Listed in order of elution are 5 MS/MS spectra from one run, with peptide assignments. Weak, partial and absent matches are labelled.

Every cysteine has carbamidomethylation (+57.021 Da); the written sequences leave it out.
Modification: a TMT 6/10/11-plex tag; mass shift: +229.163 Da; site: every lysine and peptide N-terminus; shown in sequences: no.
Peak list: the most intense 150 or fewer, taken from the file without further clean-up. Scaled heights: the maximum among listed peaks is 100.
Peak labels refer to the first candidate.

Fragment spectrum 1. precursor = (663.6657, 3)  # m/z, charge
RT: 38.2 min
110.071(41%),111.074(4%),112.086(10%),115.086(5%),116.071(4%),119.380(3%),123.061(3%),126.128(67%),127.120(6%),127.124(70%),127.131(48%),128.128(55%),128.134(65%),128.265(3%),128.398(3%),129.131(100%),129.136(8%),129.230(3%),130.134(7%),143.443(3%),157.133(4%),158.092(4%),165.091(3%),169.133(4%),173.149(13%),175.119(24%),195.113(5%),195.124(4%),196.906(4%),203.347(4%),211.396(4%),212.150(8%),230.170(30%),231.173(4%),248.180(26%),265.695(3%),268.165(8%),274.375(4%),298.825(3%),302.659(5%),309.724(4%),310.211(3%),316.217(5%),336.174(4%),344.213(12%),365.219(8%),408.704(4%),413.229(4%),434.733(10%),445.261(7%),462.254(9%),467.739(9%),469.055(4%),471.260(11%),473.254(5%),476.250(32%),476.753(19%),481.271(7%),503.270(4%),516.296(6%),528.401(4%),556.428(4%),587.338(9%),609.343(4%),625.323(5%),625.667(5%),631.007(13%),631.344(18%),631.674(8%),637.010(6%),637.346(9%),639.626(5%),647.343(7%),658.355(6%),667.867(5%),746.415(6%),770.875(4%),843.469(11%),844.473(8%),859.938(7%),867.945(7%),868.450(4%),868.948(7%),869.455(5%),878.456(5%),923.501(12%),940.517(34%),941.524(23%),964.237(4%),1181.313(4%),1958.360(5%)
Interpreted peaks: 110.071 immonium H, 111.074 immonium H M+1, 112.086 immonium R-NH3, 126.128 reporter ion, 127.120 reporter ion, 127.124 reporter ion, 127.131 reporter ion, 128.128 reporter ion, 128.134 reporter ion, 129.131 reporter ion, 129.136 reporter ion, 130.134 reporter ion, 158.092 y1-NH3, 175.119 y1, 195.113 int PP, 230.170 cleaved tag, 231.173 cleaved tag M+1, 268.165 int PVA, 316.217 a1, 344.213 b1, 365.219 int PPVA, 413.229 y8-H2O^2+, 434.733 b6^2+, 462.254 y9-NH3^2+, 476.250 b7-H3PO4^2+, 476.753 b7-H3PO4^2+ M+1, 481.271 b2, 625.323 b4, 631.007 prec-H3PO4^3+, 631.344 prec-H3PO4^3+ M+1, 631.674 prec-H3PO4^3+ M+2, 647.343 y6, 658.355 b11-H3PO4^2+, 746.415 y7, 843.469 y8, 844.473 y8 M+1, 923.501 y9-NH3, 940.517 y9, 941.524 y9 M+1
Top candidate: NHSGSRT[Phospho]PPVALNSSR
Probability: 0.98
Precursor mass error: -2.0 ppm | Matched intensity: 74% | Taxon: Homo sapiens

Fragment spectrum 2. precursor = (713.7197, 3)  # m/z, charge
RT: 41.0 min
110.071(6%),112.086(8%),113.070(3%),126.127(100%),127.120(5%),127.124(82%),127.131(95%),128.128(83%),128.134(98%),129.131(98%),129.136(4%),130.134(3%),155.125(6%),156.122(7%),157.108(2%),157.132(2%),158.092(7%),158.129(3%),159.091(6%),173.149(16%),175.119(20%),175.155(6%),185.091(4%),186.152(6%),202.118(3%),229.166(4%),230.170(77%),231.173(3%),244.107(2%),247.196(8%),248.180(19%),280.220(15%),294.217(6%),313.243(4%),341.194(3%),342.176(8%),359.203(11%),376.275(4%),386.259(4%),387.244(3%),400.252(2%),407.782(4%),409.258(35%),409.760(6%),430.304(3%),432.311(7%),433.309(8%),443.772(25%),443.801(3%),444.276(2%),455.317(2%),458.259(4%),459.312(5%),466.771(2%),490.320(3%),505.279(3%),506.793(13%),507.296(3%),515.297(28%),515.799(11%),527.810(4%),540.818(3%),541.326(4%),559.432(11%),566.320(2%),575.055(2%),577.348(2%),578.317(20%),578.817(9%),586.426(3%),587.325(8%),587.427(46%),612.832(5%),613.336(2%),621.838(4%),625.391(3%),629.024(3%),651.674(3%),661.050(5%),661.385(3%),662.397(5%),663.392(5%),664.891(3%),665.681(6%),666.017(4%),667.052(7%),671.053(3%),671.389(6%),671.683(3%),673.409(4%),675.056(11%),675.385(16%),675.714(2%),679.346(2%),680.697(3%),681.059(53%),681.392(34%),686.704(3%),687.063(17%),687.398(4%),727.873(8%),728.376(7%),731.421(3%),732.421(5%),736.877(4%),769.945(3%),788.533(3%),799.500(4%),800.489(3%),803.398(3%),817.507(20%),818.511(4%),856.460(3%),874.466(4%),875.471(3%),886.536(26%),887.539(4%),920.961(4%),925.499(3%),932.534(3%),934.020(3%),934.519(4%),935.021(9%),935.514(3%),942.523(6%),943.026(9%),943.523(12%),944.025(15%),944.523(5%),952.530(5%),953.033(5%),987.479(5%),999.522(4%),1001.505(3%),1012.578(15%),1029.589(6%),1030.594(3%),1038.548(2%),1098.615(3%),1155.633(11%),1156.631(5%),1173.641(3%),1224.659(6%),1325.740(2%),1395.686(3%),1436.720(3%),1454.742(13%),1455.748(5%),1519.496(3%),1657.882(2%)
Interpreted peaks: 112.086 immonium R-NH3, 126.127 reporter ion, 127.120 reporter ion, 127.124 reporter ion, 127.131 reporter ion, 128.128 reporter ion, 128.134 reporter ion, 129.131 reporter ion, 129.136 reporter ion, 130.134 reporter ion, 157.108 y1-H2O, 158.092 y1-NH3, 175.119 y1, 185.091 int PS, 230.170 cleaved tag, 231.173 cleaved tag M+1, 294.217 b1^2+, 341.194 y3-H2O, 342.176 y3-NH3, 359.203 y3, 386.259 b3^2+, 400.252 y5-H2O^2+, 409.258 y5^2+, 409.760 y5^2+ M+1, 443.772 b4^2+, 444.276 b4^2+ M+1, 455.317 int KP, 458.259 y6-NH3^2+, 459.312 int TK, 466.771 y6^2+, 506.793 b6-H3PO4^2+, 507.296 b6-H3PO4^2+ M+1, 515.297 y7^2+, 515.799 y7^2+ M+1, 559.432 a1, 578.317 y9-H3PO4^2+, 578.817 y9-H3PO4^2+ M+1, 587.427 b1, 612.832 b8-H3PO4^2+, 613.336 b8-H3PO4^2+ M+1, 671.389 int PDTK, 679.346 y11-H3PO4^2+, 681.059 prec-H3PO4^3+, 681.392 prec-H3PO4^3+ M+1, 727.873 y12-H3PO4^2+, 728.376 y12-H3PO4^2+ M+1, 799.500 y5-H2O, 800.489 y5-NH3, 817.507 y5, 818.511 y5 M+1, 886.536 b4, 887.539 b4 M+1, 932.534 y6, 934.020 b12-H3PO4^2+, 934.519 b12-H3PO4^2+ M+1, 1012.578 b6-H3PO4, 1029.589 y7, 1030.594 y7 M+1, 1098.615 y8-H3PO4, 1155.633 y9-H3PO4, 1156.631 y9-H3PO4 M+1, 1224.659 b8-H3PO4, 1454.742 y12-H3PO4, 1455.748 y12-H3PO4 M+1
Top candidate: KPSDGS[Phospho]PDTKPSR
Probability: 0.99
Precursor mass error: +1.5 ppm | Matched intensity: 73% | Taxon: Homo sapiens

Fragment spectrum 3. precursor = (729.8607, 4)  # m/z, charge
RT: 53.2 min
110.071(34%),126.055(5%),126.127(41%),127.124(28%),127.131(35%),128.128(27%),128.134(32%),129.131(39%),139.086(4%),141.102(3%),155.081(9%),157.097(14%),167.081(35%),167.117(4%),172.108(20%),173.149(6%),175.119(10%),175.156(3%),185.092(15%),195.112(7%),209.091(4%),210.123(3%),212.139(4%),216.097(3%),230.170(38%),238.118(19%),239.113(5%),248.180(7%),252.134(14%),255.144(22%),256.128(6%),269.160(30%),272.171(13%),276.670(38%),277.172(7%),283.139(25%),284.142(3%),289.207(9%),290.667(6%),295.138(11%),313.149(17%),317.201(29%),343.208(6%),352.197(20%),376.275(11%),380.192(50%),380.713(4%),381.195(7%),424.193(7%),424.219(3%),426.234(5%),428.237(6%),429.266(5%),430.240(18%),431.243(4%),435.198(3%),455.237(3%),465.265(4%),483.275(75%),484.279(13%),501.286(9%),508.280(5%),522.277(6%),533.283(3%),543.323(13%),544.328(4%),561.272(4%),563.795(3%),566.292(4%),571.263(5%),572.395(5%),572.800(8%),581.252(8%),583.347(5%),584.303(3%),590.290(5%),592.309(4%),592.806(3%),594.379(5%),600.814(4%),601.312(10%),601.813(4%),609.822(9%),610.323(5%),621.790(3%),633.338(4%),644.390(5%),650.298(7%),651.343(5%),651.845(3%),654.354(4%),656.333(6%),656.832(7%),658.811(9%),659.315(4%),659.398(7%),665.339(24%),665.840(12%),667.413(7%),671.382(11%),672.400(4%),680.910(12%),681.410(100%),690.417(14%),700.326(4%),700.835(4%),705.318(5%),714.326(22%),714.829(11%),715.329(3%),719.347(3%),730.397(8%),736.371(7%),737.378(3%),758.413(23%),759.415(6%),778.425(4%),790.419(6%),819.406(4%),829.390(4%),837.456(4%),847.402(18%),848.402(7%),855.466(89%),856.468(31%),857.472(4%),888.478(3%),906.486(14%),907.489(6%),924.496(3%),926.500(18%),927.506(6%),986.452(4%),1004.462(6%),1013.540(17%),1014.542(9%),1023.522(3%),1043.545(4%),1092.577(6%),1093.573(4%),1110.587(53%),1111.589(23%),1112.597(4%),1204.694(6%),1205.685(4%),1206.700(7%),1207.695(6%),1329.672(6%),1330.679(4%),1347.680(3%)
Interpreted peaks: 110.071 immonium H, 126.127 reporter ion, 127.124 reporter ion, 127.131 reporter ion, 128.128 reporter ion, 128.134 reporter ion, 129.131 reporter ion, 155.081 int PG, 157.097 int PS-CO, 167.081 int PS-H2O, 167.117 int PP-CO, 172.108 y3^2+, 175.119 y1, 185.092 int PS, 195.112 int PP, 216.097 int SQ, 230.170 cleaved tag, 238.118 int PSA-H2O, 239.113 int HT, 252.134 int PPG, 255.144 y2-NH3, 256.128 int PSA, 272.171 y2, 283.139 int GQP, 284.142 int GQP M+1, 289.207 a1, 295.138 int QPS-H2O, 313.149 int QPS, 317.201 b1, 343.208 y3, 380.192 int GQPP, 381.195 int GQPP M+1, 424.193 int QHTG, 424.219 int PPTQ, 426.234 int PSQL, 428.237 y8^2+, 430.240 y4, 431.243 y4 M+1, 455.237 y9-NH3^2+, 483.275 b3-H3PO4, 484.279 b3-H3PO4 M+1, 522.277 b8-H3PO4^2+, 543.323 y5, 544.328 y5 M+1, 561.272 int PPTQH, 571.263 b8^2+, 572.800 b9-H3PO4^2+, 581.252 b3, 584.303 int PSQLSA, 601.312 b10-H3PO4^2+, 601.813 b10-H3PO4^2+ M+1, 621.790 b9^2+, 650.298 b10^2+, 654.354 y6-NH3, 665.339 b11-H3PO4^2+, 665.840 b11-H3PO4^2+ M+1, 671.382 y6, 705.318 b11-H2O^2+, 714.326 b11^2+, 714.829 b11^2+ M+1, 715.329 b11^2+ M+2, 758.413 y7, 759.415 y7 M+1, 778.425 b6-H3PO4, 837.456 y8-H2O, 855.466 y8, 856.468 y8 M+1, 857.472 y8 M+2, 906.486 b7-H3PO4, 907.489 b7-H3PO4 M+1, 926.500 y9, 927.506 y9 M+1, 986.452 b7-H2O, 1004.462 b7, 1013.540 y10, 1014.542 y10 M+1, 1043.545 b8-H3PO4, 1092.577 y11-H2O, 1093.573 y11-H2O M+1, 1110.587 y11, 1111.589 y11 M+1, 1112.597 y11 M+2, 1329.672 b11-H3PO4, 1330.679 b11-H3PO4 M+1
Top candidate: SPS[Phospho]PPTQHTGQPPGQPSAPSQLSAPR
Probability: 0.98
Precursor mass error: +0.2 ppm | Matched intensity: 71% | Taxon: Homo sapiens

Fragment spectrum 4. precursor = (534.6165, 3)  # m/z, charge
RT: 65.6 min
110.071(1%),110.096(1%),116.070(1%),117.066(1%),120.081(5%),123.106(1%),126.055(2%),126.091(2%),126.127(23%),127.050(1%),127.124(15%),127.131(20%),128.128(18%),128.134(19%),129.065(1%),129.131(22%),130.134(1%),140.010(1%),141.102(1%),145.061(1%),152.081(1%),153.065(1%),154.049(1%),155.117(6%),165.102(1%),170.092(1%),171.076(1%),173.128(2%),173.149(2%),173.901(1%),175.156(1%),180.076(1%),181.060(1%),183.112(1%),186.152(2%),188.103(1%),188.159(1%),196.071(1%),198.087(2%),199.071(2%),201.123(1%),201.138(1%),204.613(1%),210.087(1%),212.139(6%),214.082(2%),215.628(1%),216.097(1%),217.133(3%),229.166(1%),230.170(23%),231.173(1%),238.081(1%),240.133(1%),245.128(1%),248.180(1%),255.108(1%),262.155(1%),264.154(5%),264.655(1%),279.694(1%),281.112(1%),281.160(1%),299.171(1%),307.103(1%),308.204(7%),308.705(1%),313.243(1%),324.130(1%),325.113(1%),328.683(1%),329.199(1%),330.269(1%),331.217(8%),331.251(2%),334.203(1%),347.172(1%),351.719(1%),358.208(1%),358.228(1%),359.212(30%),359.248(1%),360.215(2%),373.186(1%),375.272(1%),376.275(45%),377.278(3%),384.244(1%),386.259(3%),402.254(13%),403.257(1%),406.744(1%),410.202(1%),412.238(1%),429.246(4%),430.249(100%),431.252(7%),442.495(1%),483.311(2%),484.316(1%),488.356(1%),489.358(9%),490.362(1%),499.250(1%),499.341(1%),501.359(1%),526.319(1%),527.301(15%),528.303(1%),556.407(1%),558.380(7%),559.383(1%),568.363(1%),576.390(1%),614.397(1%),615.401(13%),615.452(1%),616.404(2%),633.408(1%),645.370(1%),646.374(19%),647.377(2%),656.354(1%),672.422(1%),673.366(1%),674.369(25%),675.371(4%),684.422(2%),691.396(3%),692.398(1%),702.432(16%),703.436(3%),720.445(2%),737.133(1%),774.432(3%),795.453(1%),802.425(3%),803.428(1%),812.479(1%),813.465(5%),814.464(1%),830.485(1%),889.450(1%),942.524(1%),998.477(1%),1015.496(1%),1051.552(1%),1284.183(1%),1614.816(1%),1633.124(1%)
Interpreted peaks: 117.066 int SG-CO, 120.081 immonium F, 126.127 reporter ion, 127.050 int SG-H2O, 127.124 reporter ion, 127.131 reporter ion, 128.128 reporter ion, 128.134 reporter ion, 129.131 reporter ion, 130.134 reporter ion, 145.061 int SG, 188.103 int QS-CO, 198.087 int QS-H2O, 216.097 int QS, 217.133 int PF-CO, 230.170 cleaved tag, 231.173 cleaved tag M+1, 245.128 int PF, 279.694 y3-H3PO4^2+, 308.204 y4-H3PO4^2+, 308.705 y4-H3PO4^2+ M+1, 328.683 y3^2+, 331.217 a1, 351.719 y5-H3PO4^2+, 359.212 b1, 359.248 y1-NH3, 360.215 b1 M+1, 373.186 int PFQ, 376.275 y1, 377.278 y1 M+1, 402.254 a2, 403.257 a2 M+1, 412.238 b2-H2O, 430.249 b2, 431.252 b2 M+1, 489.358 y2, 490.362 y2 M+1, 527.301 b3, 528.303 b3 M+1, 558.380 y3-H3PO4, 559.383 y3-H3PO4 M+1, 615.401 y4-H3PO4, 616.404 y4-H3PO4 M+1, 646.374 a4, 647.377 a4 M+1, 656.354 y3, 674.369 b4, 675.371 b4 M+1, 702.432 y5-H3PO4, 703.436 y5-H3PO4 M+1, 774.432 a5, 802.425 b5, 803.428 b5 M+1, 830.485 y6-H3PO4, 1015.496 b8-H3PO4
Top candidate: EAPFQSGS[Phospho]LK
Probability: 0.99
Precursor mass error: +0.6 ppm | Matched intensity: 83% | Taxon: Homo sapiens

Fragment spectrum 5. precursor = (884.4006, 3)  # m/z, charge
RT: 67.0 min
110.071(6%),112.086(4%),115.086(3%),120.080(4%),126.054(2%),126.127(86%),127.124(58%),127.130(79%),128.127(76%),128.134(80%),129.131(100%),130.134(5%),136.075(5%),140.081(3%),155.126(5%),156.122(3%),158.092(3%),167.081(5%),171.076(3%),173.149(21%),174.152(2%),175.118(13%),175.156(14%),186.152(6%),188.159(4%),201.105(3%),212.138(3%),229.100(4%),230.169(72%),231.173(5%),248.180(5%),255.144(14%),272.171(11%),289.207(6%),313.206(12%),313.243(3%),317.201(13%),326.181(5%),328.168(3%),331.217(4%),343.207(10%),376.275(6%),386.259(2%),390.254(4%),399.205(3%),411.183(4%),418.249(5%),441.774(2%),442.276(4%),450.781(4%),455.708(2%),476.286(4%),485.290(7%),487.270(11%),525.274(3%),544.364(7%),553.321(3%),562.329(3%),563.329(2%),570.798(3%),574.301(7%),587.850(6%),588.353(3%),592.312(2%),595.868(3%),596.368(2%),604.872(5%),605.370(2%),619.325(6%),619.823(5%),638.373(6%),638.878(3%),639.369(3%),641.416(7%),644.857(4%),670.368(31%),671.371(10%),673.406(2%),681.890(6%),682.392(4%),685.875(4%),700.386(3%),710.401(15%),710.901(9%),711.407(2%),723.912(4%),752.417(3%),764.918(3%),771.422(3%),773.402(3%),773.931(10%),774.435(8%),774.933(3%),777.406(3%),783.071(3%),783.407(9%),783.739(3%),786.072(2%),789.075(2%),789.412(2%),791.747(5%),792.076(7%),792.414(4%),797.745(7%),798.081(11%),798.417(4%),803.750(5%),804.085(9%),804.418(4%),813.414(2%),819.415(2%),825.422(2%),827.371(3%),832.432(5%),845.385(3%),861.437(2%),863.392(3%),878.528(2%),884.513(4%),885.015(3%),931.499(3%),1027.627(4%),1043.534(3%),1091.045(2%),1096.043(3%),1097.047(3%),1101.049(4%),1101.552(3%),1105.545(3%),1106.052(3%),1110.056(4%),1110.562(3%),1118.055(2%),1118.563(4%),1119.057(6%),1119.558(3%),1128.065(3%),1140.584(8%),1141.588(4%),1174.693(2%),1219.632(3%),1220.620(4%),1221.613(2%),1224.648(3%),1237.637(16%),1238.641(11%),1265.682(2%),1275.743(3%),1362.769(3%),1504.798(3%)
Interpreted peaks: 112.086 immonium R-NH3, 120.080 immonium F, 126.127 reporter ion, 127.124 reporter ion, 127.130 reporter ion, 128.127 reporter ion, 128.134 reporter ion, 129.131 reporter ion, 130.134 reporter ion, 158.092 y1-NH3, 175.118 y1, 230.169 cleaved tag, 231.173 cleaved tag M+1, 255.144 y2-NH3, 272.171 y2, 289.207 a1, 317.201 b1, 326.181 y3-NH3, 328.168 int PMV, 343.207 y3, 390.254 a2, 399.205 int PMVA, 418.249 b2, 442.276 y4, 487.270 b3-H3PO4, 574.301 b4-H3PO4, 587.850 y8^2+, 588.353 y8^2+ M+1, 638.373 y9^2+, 638.878 y9^2+ M+1, 670.368 y6, 671.371 y6 M+1, 681.890 y10^2+, 682.392 y10^2+ M+1, 863.392 b7-H3PO4, 1027.627 y7, 1174.693 y8, 1275.743 y9, 1362.769 y10
Top candidate: STS[Phospho]SSSDT[Phospho]M[Oxidation]STFKPMVAPR
Probability: 0.35
Could also be: STSSSS[Phospho]DT[Phospho]M[Oxidation]STFKPMVAPR (prob. 0.15); STSS[Phospho]SSDT[Phospho]M[Oxidation]STFKPMVAPR (prob. 0.15); STSSS[Phospho]SDT[Phospho]M[Oxidation]STFKPMVAPR (prob. 0.10)

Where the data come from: Source organism: Homo sapiens. Experimental condition: material: biliary tract cancer cells; strain: KKU-100; time: 15 min; extract: Fe(III)-IMAC phosphopeptide enrichment. Proteins were proteolysed with trypsin. Instrument: Q Exactive.